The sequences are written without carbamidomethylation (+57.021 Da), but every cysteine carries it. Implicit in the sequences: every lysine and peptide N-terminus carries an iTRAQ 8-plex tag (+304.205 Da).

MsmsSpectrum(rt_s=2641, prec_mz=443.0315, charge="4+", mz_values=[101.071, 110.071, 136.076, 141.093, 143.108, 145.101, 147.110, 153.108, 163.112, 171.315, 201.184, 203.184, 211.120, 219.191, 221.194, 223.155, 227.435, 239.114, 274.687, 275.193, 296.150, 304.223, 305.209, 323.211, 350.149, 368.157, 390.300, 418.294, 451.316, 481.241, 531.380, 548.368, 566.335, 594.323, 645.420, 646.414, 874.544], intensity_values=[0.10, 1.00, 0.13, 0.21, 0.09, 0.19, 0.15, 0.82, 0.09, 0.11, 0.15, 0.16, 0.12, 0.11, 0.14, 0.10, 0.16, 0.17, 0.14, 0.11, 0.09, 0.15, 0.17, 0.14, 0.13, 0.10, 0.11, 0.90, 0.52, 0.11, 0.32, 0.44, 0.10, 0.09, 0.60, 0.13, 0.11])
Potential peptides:
- LLLETHLPPK (99%)
Modified residues: only the fixed ones
Theoretical neutral mass: 1768.1072 Da
Mass error: -5.8 ppm
Backbone bonds with an ion: 6 of 9
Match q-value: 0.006
Measured neutral mass: 1768.097 Da
Peak labels:
ion	m/z
imm. H	110.071
int(TH)	239.114
y(2)++	274.687
whole tag	305.209
y(3)++	323.211
int(ETH)	368.157
a(1)	390.300
b(1)	418.294
y(1)	451.316
int(LETH)	481.241
b(2)	531.380
y(2)	548.368
y(3)	645.420
b(5)	874.544

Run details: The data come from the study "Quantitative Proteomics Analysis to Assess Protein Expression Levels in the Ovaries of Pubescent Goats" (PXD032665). Sample origin: Capra hircus. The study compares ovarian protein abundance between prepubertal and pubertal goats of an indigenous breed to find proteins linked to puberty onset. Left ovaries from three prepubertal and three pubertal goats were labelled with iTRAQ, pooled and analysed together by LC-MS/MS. Recorded for this sample: strain: Anhui white goat; material: ovary; itraq mix: prepubertal and pubertal ovaries. Enzyme used for proteolysis: trypsin. Spectrometer: Q Exactive HF.